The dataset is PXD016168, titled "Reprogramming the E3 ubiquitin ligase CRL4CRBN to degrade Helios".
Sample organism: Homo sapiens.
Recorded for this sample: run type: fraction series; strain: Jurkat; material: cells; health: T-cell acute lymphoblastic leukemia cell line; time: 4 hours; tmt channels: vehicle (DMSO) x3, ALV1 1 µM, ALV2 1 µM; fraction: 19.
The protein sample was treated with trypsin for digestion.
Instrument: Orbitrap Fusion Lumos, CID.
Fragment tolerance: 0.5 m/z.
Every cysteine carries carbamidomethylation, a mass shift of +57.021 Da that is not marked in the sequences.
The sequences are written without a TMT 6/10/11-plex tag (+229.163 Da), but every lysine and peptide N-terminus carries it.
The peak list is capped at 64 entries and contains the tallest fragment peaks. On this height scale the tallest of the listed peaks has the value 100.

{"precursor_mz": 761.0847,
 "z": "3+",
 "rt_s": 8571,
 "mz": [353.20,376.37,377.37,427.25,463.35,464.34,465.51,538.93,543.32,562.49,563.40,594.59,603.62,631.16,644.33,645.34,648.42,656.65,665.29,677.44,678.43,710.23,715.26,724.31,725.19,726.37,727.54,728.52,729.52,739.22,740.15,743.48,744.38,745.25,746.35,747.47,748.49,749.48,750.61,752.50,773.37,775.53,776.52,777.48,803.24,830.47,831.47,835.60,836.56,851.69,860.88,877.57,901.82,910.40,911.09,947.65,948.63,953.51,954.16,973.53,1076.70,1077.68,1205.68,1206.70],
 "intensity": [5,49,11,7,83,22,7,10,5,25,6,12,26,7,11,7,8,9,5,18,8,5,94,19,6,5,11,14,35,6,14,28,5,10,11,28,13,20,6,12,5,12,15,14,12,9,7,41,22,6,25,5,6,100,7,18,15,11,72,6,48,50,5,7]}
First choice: M[+15.9949]GTLVSLEPSSVASDVSK - very strong, 99%
PTMs: oxidation on M1
Formula: C92[13C]8H171N21[15N]2O34S
Calculated monoisotopic mass: 2280.2289 Da
Precursor error: +1.5 ppm
Bonds covered: 10 of 17
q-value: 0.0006
Protein: Proteasome assembly chaperone 3 (PSMG3, Q9BT73)
Position in protein: 42-59
Precursor neutral mass: 2280.232 Da
Fragment ions:
376.37,y1 +K
463.35,y2 +S
562.49,y3 +V
677.44,y4 +D
835.60,y6 +AS
1205.68,y10
603.62,y10++
648.42,b4
747.47,b5 +V
947.65,b7 +SL
1076.70,b8 +E
538.93,b8++
631.16,b10++ +PS
803.24,b14++
860.88,b15++ +D
910.40,b16++ +V
594.59,y10-H2O++
729.52,b5-H2O
715.26,b12-H2O++
851.69,b15-H2O++
724.31,b12++ or y12++
953.51,b17++ or y17++
464.34,y2 13C
563.40,y3 13C
678.43,y4 13C
748.49,b5 13C
836.56,y6 13C